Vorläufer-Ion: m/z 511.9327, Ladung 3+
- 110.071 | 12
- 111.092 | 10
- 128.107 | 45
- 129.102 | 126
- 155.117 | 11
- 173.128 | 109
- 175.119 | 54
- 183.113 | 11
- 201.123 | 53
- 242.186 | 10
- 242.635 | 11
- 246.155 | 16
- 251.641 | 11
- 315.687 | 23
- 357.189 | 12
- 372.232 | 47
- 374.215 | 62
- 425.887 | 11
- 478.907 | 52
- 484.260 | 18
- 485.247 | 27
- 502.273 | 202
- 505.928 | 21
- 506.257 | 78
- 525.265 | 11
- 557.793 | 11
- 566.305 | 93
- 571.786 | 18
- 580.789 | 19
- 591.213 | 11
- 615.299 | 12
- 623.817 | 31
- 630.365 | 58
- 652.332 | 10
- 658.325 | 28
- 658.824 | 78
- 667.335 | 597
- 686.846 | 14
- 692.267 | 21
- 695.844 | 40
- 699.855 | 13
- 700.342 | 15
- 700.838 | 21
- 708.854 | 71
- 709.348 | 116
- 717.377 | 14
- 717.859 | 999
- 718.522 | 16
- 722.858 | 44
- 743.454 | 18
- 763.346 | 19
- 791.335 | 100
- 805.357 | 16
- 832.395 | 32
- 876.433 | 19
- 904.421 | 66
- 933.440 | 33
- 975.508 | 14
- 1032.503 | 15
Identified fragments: y(12) 2+ = 717.859 | y(11) 2+ = 667.335 | y(4) = 502.273 | y(12)-NH3 2+ = 709.348 | a(2) = 173.128 | b(7) = 791.335 | y(9) 2+ = 566.305 | y(11)-NH3 2+ = 658.824 | prec-NH3 3+ = 506.257 | y(12)-H2O 2+ = 708.854 | b(8) = 904.421 | y(3) = 374.215 | y(5) = 630.365 | y(1) = 175.119 | b(2) = 201.123 | y(12) 3+ = 478.907 | y(6) 2+ = 372.232 | y(10) 2+ = 623.817 | y(11)-H2O 2+ = 658.325 | y(4)-NH3 = 485.247 | y(5) 2+ = 315.687 | prec-H2O 3+ = 505.928 | b(10) 2+ = 580.789 | y(4)-H2O = 484.260 | b(10)-H2O 2+ = 571.786 | y(6) = 743.454 | y(2) = 246.155 | b(9) = 1032.503 | y(8) = 975.508 | y(3)-NH3 = 357.189 | y(10)-NH3 2+ = 615.299 | y(4) 2+ = 251.641 | y(9)-NH3 2+ = 557.793 | b(2)-H2O = 183.113 | internal LK = 242.186
Leading candidate: VTSDRCELKQQAR (0.99)
Precursor error: +2.2 ppm; Bond coverage: 11 of 12; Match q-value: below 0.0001; Source protein: Polymer-forming cytoskeletal protein (Amuc_1317, B2URQ6); Residues: 69-81; Protein's organism: Akkermansia muciniphila; Order not shown by the fragments: C6-E7

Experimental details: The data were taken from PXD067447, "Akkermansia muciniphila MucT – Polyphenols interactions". Taxon: Akkermansia muciniphila ATCC BAA-835. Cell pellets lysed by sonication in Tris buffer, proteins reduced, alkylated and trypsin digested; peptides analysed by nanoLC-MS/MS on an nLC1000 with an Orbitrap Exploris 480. Experimental condition: strain: MucT (ATCC BAA-835); material: cells; medium: basal medium; treatment: vehicle control; time: 21 h. Digestion of the proteins employed trypsin. The peptide ions were fragmented by HCD; the mass spectrometer was Orbitrap Exploris 480.